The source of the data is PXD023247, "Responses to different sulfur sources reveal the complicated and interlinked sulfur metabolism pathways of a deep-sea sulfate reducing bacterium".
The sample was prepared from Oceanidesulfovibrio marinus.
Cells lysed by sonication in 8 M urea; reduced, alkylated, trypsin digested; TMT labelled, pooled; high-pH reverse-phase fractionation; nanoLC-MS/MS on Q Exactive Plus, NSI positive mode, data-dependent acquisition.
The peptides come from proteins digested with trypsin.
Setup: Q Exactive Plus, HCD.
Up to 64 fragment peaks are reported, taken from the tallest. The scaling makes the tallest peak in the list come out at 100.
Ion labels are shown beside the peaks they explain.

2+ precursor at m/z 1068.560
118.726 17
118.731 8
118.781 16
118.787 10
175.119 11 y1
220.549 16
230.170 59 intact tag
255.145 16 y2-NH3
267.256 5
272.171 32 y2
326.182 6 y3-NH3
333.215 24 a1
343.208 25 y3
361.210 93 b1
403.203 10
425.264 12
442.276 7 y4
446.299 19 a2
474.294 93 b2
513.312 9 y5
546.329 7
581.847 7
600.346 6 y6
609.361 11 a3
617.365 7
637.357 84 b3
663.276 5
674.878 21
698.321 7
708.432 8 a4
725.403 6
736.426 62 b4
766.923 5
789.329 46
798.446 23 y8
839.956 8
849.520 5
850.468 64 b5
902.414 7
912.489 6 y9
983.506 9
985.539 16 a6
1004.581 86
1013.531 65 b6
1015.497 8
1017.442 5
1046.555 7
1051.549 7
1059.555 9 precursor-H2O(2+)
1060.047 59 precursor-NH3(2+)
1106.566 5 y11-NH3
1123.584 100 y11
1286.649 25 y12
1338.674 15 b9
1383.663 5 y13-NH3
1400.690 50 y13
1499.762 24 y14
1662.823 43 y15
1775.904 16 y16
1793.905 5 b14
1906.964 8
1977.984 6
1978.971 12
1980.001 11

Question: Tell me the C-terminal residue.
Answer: Arginine (R)

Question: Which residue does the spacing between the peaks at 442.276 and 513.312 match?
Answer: The interval measures 71.036 and matches alanine (A), residue mass 71.037.

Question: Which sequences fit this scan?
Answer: [TMT6plex]-MIYVNYPNNPTSAVAPR [firm, 99%]

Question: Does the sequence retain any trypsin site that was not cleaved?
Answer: The peptide contains none.

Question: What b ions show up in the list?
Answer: b1, b2, b3, b4, b5, b6, b9 and b14.

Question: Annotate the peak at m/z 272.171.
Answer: The signal at m/z 272.171 is annotated y2: the last 2 residues (PR), charge 1+.